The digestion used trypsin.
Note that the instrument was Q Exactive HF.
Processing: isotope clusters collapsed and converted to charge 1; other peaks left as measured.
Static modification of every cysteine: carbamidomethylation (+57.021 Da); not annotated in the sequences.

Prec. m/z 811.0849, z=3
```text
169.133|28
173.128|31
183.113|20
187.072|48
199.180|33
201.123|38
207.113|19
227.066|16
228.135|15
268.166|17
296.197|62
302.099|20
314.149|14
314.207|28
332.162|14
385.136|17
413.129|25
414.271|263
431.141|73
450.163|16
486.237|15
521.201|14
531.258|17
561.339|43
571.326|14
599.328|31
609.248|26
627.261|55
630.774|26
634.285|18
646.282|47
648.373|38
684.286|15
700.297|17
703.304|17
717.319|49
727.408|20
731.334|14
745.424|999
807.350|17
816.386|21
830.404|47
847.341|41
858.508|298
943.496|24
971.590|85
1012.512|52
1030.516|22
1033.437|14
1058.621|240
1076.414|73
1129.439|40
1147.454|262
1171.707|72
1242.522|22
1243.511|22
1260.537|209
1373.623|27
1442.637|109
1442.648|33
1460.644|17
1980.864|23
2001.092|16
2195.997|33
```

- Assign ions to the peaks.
  414.271 -> y4 | 561.339 -> y5 +F | 648.373 -> y6 +S | 745.424 -> y7 +P | 858.508 -> y8 +L | 971.590 -> y9 +I | 1058.621 -> y10 +S | 1171.707 -> y11 +I | 2001.092 -> y19 | 302.099 -> b3 +EDG | 431.141 -> b4 +E | 627.261 -> b6 +PV | 684.286 -> b7 +G | 847.341 -> b8 +Y | 1076.414 -> b10 +ND | 1147.454 -> b11 +A | 1260.537 -> b12 +L | 1373.623 -> b13 +I | 1460.644 -> b14 +S | 727.408 -> y7-H2O | 227.066 -> b2-H2O | 413.129 -> b4-H2O | 609.248 -> b6-H2O | 1129.439 -> b11-H2O | 1242.522 -> b12-H2O | 1243.511 -> b12-NH3 | 1442.648 -> b14-H2O | 173.128 -> internal IS-CO | 183.113 -> internal IS-H2O | 187.072 -> internal GE | 201.123 -> internal IS | 268.166 -> internal PGI | 296.197 -> internal LIS-H2O | 314.149 -> internal PSF-H2O | 314.207 -> internal LIS | 332.162 -> internal PSF | 450.163 -> internal GYND | 486.237 -> internal PSFPG | 531.258 -> internal PVGYN | 646.282 -> internal PVGYND

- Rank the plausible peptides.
  EDGEPVGYNDALISILPSFPGIK
Match confidence: 0.99
Other candidates: none in contention

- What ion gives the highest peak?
  Identity of m/z 745.424: y7 - the last 7 residues (PSFPGIK), charge 1+.

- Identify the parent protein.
  Putative acetyl-CoA carboxylase biotin-containing subunit (BLP2, Q8GRT9), residues 238 to 260; it is shared, with other genes numbering 1.

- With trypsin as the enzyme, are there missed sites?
  Count: 0.

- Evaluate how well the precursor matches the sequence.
  Against the calculated m/z of 811.0846, the error is +0.4 ppm.